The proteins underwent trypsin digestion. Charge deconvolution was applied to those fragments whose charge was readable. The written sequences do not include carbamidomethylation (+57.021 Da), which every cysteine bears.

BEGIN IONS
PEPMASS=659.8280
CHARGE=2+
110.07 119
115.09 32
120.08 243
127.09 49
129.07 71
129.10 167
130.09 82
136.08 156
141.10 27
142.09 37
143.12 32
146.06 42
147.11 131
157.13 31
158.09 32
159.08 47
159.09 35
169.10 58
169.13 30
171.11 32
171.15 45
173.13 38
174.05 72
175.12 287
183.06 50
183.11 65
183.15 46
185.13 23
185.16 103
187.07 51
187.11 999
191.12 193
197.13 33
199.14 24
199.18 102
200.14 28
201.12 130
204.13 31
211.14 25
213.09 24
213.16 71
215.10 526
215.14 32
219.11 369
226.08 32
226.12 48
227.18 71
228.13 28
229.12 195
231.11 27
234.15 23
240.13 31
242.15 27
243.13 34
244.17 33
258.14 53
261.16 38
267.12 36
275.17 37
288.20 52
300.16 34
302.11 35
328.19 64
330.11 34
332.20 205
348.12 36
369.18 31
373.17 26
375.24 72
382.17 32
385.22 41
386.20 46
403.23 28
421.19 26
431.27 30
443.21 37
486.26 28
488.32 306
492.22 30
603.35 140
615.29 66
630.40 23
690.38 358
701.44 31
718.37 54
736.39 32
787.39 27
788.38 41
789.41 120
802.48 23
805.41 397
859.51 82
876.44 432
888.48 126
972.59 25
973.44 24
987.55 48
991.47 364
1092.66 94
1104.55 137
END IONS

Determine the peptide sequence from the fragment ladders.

The precursor ion at m/z 659.8280 carries charge 2+, so its neutral mass is 1317.641 Da.

y-ion series, C-terminus onward, starting at 19.018 (water plus a proton):
y1 175.12: +156.10 = R
y2 288.20: +113.08 = L/I
y3 375.24: +87.04 = S
y4 488.32: +113.08 = L/I
y5 603.35: +115.03 = D
y6 690.38: +87.03 = S
y7 805.41: +115.03 = maybe D
y8 876.44: +71.03 = A
y9 991.47: +115.03 = D
y10 1104.55: +113.08 = L/I
Between the last y ion and the whole peptide (MH+): 214.10 = a gap consistent with D + V

b series | from N-terminus | start H+ (1.007):
b2 215.10: +214.09 = a gap consistent with D + V
b3 328.19: +113.09 = L/I
b4 443.21: +115.02 = D

Putting the steps together: [214.09]LDA[115.03]SDLSLR. This is not a full sequence. L is written for L/I.

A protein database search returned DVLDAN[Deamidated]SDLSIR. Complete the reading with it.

DV weighs 214.095, for the gap of 214.09.
N[Deamidated] weighs 115.027, for the gap of 115.03.
The whole peptide comes to 1317.641 Da, against 1317.641 measured.

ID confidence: 0.99
Peak annotations: [(175.12, "y1"), (288.20, "y2"), (375.24, "y3"), (488.32, "y4"), (603.35, "y5"), (690.38, "y6"), (805.41, "y7"), (876.44, "y8"), (991.47, "y9"), (1104.55, "y10"), (215.10, "b2"), (328.19, "b3"), (443.21, "b4"), (158.09, "y1-17"), (787.39, "y7-18"), (788.38, "y7-17"), (187.11, "a2"), (159.08, "int DA-28"), (173.13, "int LS-28"), (183.11, "int LS-18"), (185.16, "int VL-28"), (187.07, "int DA"), (201.12, "int LS"), (213.16, "int VL"), (229.12, "int LD"), (300.16, "int LDA")]